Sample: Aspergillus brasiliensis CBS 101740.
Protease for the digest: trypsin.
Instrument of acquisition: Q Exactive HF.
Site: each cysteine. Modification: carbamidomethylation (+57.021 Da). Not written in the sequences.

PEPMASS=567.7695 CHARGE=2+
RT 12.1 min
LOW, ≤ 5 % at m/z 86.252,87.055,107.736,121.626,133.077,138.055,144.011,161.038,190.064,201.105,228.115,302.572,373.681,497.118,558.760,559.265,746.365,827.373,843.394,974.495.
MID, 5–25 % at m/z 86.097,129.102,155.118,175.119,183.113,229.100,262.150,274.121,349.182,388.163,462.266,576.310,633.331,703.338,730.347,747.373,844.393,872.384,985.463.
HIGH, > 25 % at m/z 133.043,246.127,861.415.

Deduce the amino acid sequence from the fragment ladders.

The precursor is at m/z 567.7695, its charge is 2+, and its neutral mass is 1133.524 Da.

y series from the C-terminal end, starting value H2O + H+ (19.018):
y1 175.119: +156.101 = R
y2 262.150: +87.031 = S
y3 349.182: +87.032 = S
y4 462.266: +113.084 = L/I
y5 576.310: +114.044 = N
y6 633.331: +57.021 = G
y7 747.373: +114.042 = N
y8 861.415: +114.042 = N
y9 974.495: +113.080 = L/I
Taking the last y ion from MH+ leaves 160.04 = C(+57.02)

b ladder from the N-terminus, baseline proton = 1.007:
b2 274.121: +273.114 = perhaps C(+57.02) + L/I, or S + W (order unknown)
b3 388.163: +114.042 = N

The peptide matched here is CLNNGNISSR; its mass is calculated as 1133.525 Da. Caveat: nothing in these steps tells L from I.

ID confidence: confident
Peak annotations: 86.097 = imm. L/I | 87.055 = imm. N | 133.043 = a1 | 175.119 = y1 | 246.127 = a2 | 262.150 = y2 | 274.121 = b2 | 349.182 = y3 | 388.163 = b3 | 462.266 = y4 | 558.760 = precursor-H2O^2+ | 559.265 = precursor-H2O^2+ isotope | 576.310 = y5 | 633.331 = y6 | 730.347 = y7-NH3 | 747.373 = y7 | 844.393 = y8-NH3 | 861.415 = y8 | 974.495 = y9